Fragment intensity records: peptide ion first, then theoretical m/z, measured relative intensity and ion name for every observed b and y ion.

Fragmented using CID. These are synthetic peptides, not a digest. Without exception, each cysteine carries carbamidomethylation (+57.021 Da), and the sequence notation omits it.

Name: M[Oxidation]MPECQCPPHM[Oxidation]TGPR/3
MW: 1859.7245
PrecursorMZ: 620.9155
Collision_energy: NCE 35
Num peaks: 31
175.119 1 y1
272.172 2 y2
279.083 51 b2
289.142 1 y5^2
329.193 3 y3
357.671 4 y6^2
376.136 2 b3
406.198 2 y7^2
430.241 4 y4
454.724 52 y8^2
505.179 7 b4
534.739 19 y9^2
577.276 20 y5
598.769 12 y10^2
642.735 1 b10^2
665.209 5 b5
678.784 32 y11^2
714.335 2 y6
716.253 4 b11^2
743.305 14 y12^2
766.777 1 b12^2
791.832 999 y13^2
793.268 178 b6
795.287 7 b13^2
811.388 8 y7
843.814 5 b14^2
857.352 19 y14^2
908.441 11 y8
953.298 14 b7
1050.351 1 b8
1068.471 1 y9

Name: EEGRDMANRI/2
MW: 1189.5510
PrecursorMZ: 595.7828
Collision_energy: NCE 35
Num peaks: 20
259.092 13 b2
288.203 73 y2
294.125 11 b5^2
359.645 8 b6^2
395.163 13 b7^2
402.246 8 y3
438.229 16 y7^2
466.740 653 y8^2
472.215 72 b4
473.283 62 y4
530.235 726 b9^2
531.261 366 y9^2
587.242 999 b5
604.324 188 y5
718.282 43 b6
719.350 57 y6
789.320 31 b7
903.362 14 b8
1059.464 18 b9
1061.516 3 y9

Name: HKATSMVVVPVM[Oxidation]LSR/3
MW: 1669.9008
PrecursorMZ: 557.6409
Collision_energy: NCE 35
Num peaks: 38
169.103 3 b3^2
175.119 18 y1
188.121 1 y3^2
262.151 9 y2
263.143 2 b5^2
266.161 2 b2
311.173 3 y5^2
328.663 5 b6^2
337.198 5 b3
359.699 234 y6^2
375.235 10 y3
378.197 87 b7^2
409.234 167 y7^2
427.731 413 b8^2
438.246 8 b4
458.768 19 y8^2
477.265 999 b9^2
508.302 16 y9^2
522.270 31 y4
525.278 9 b5
525.792 34 b10^2
573.822 3 y10^2
575.326 10 b11^2
617.338 2 y11^2
621.339 18 y5
648.844 8 b12^2
656.318 13 b6
703.381 3 y13^2
705.386 32 b13^2
718.392 794 y6
748.902 30 b14^2
755.387 65 b7
767.428 2 y14^2
817.460 112 y7
854.455 137 b8
916.528 44 y8
953.524 86 b9
1015.597 2 y9

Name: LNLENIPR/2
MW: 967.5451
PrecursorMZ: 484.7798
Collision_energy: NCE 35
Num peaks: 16
175.119 29 y1
228.134 492 b2
272.172 839 y2
314.674 1 y5^2
341.218 166 b3
371.216 100 y6^2
385.256 137 y3
428.238 97 y7^2
470.261 143 b4
499.299 377 y4
584.304 53 b5
628.341 532 y5
697.388 296 b6
741.425 999 y6
794.441 18 b7
855.468 77 y7

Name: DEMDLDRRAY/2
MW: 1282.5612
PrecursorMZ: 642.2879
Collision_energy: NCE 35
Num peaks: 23
182.081 5 y1
245.077 78 b2
253.118 11 y2
340.677 23 y5^2
376.117 25 b3
397.219 533 y6^2
409.219 52 y3
438.182 3 b7^2
454.733 48 y7^2
491.144 62 b4
516.232 117 b8^2
520.253 445 y8^2
551.751 91 b9^2
565.320 492 y4
584.774 999 y9^2
604.228 49 b5
680.347 6 y5
719.255 88 b6
793.432 7 y6
875.356 22 b7
908.458 2 y7
1039.499 2 y8
1102.495 5 b9

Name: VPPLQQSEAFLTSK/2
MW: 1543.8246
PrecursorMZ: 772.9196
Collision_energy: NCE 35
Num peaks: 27
234.145 4 y2
294.181 4 b3
335.193 18 y3
398.216 2 y7^2
407.265 19 b4
448.277 17 y4
535.324 33 b5
595.345 23 y5
626.333 13 y11^2
663.382 29 b6
666.382 36 y6
674.859 252 y12^2
723.385 999 y13^2
750.414 52 b7
795.425 22 y7
879.457 21 b8
882.457 59 y8
950.494 21 b9
1010.515 71 y9
1097.563 31 b10
1138.574 64 y10
1210.647 29 b11
1251.658 21 y11
1311.694 8 b12
1348.711 323 y12
1398.726 4 b13
1445.763 2 y13

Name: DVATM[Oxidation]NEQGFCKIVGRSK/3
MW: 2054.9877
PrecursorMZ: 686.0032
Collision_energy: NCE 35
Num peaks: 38
215.103 52 b2
224.137 2 y4^2
234.145 9 y2
273.672 2 y5^2
286.140 28 b3
330.214 2 y6^2
387.187 20 b4
390.246 5 y3
394.261 12 y7^2
447.267 43 y4
474.276 26 y8^2
534.223 10 b5
546.336 76 y5
547.811 19 y9^2
576.321 98 y10^2
640.351 85 y11^2
659.420 78 y6
699.295 11 b12^2
704.872 30 y12^2
755.837 18 b13^2
761.893 249 y13^2
777.308 21 b7
787.515 8 y7
805.371 21 b14^2
835.411 296 y14^2
885.935 584 y15^2
905.367 18 b8
911.932 8 b16^2
921.453 999 y16^2
947.545 2 y8
955.448 40 b17^2
962.388 19 b9
1094.614 8 y9
1109.457 3 b10
1151.635 2 y10
1269.487 6 b11
1279.694 10 y11
1397.582 1 b12

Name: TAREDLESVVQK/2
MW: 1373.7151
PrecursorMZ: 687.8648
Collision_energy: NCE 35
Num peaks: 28
275.171 128 y2
329.193 36 b3
343.677 4 b6^2
345.195 2 y6^2
374.240 209 y3
408.198 15 b7^2
451.714 43 b8^2
458.236 31 b4
459.251 11 y8^2
473.308 44 y4
501.249 70 b9^2
550.783 36 b10^2
560.340 260 y5
573.263 427 b5
601.822 30 y10^2
614.812 11 b11^2
637.341 14 y11^2
689.383 1 y6
802.467 276 y7
815.389 385 b7
902.421 220 b8
917.494 38 y8
1001.490 728 b9
1046.536 55 y9
1100.558 999 b10
1202.638 5 y10
1228.617 397 b11
1273.675 1 y11